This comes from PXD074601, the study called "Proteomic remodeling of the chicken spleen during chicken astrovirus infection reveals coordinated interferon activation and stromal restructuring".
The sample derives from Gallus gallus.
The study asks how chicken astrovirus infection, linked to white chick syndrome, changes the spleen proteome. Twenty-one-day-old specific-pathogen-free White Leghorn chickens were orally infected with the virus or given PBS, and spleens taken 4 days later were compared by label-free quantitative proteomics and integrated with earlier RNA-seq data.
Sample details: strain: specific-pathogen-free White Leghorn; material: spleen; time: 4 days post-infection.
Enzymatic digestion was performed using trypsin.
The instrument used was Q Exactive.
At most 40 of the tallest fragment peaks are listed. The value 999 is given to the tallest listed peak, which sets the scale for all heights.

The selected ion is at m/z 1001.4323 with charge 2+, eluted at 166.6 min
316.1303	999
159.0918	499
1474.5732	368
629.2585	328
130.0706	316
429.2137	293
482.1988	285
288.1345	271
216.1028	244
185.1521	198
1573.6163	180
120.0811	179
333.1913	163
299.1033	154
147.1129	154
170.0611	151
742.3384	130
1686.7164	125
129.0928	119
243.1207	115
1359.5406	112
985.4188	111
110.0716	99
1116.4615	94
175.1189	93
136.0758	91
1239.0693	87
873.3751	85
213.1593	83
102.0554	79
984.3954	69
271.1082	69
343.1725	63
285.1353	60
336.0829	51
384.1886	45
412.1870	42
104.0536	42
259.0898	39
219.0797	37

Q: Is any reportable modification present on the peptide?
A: Yes, the peptide has methylthio (MMTS) blocking on C13.

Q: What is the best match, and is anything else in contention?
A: WELVDDQDQMLFC(+45.99)WK (firm, 99%)

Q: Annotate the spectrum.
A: 102.0554 (Imm-E); 104.0536 (Imm-M); 120.0811 (Imm-F); 147.1129 (y1); 159.0918 (Imm-W); 213.1593 (internal LV); 288.1345 (a2); 316.1303 (b2); 333.1913 (y2); 336.0829 (internal C(+45.99)W); 429.2137 (b3); 629.2585 (y4); 742.3384 (y5); 873.3751 (y6); 984.3954 (b8-NH3); 1116.4615 (y8); 1359.5406 (y10); 1474.5732 (y11); 1686.7164 (y13)